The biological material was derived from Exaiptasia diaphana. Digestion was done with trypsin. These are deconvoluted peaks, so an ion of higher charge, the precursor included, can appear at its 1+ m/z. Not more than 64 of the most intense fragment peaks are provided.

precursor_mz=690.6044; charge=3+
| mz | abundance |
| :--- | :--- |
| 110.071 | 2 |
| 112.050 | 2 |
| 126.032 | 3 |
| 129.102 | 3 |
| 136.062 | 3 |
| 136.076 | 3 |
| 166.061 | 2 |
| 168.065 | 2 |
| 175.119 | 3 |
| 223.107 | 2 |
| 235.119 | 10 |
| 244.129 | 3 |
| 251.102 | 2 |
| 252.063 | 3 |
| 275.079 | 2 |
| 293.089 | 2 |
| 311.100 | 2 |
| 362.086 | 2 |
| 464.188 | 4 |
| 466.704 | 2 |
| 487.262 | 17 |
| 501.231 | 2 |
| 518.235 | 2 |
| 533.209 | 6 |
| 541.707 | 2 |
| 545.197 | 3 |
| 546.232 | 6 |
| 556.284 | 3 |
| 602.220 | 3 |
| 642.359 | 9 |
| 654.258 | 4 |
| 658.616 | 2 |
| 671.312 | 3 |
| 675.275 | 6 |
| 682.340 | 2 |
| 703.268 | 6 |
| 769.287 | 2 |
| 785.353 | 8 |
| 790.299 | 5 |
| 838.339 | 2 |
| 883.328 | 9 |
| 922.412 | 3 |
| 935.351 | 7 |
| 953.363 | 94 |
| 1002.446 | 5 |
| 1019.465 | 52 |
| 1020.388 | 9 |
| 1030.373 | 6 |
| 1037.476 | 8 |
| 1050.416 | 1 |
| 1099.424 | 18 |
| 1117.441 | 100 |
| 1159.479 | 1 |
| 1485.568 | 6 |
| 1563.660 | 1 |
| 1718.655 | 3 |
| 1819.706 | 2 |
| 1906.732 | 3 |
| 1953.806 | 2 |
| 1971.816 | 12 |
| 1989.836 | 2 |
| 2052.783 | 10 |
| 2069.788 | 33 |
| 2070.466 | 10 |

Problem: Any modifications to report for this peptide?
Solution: Yes, the peptide bears phosphorylation on S13.

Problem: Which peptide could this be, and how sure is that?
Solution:
#1 YSTGHEYDPHNDS(ph)PTNR	confident, 99%

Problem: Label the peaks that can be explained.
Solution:
m/z 1117.441: y9
m/z 953.363: b8
m/z 1019.465: y9-H3PO4
m/z 2069.788: precursor
m/z 1099.424: y9-H2O
m/z 487.262: y4
m/z 235.119: int(PH)
m/z 883.328: y7
m/z 1020.388: y8
m/z 785.353: y7-H3PO4
m/z 935.351: b8-H2O
m/z 675.275: b6
m/z 546.232: b5
m/z 1485.568: b13-H3PO4
m/z 654.258: y5
m/z 464.188: int(DPHN)
m/z 922.412: y8-H3PO4
m/z 671.312: y6-H3PO4
m/z 545.197: int(HEYD)
m/z 1718.655: y14
m/z 1906.732: y16
m/z 175.119: y1
m/z 556.284: y5-H3PO4
m/z 136.076: immonium Y
m/z 518.235: a5
m/z 110.071: immonium H
m/z 223.107: a2
m/z 769.287: y6
m/z 1819.706: y15
m/z 838.339: b7
m/z 251.102: b2
m/z 1563.660: y13-H3PO4
m/z 1050.416: b9

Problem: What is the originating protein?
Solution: Tight junction protein ZO-1-like (A0A913X555), residues 1084 to 1100.

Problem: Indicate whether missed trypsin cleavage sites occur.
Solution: Count: 0.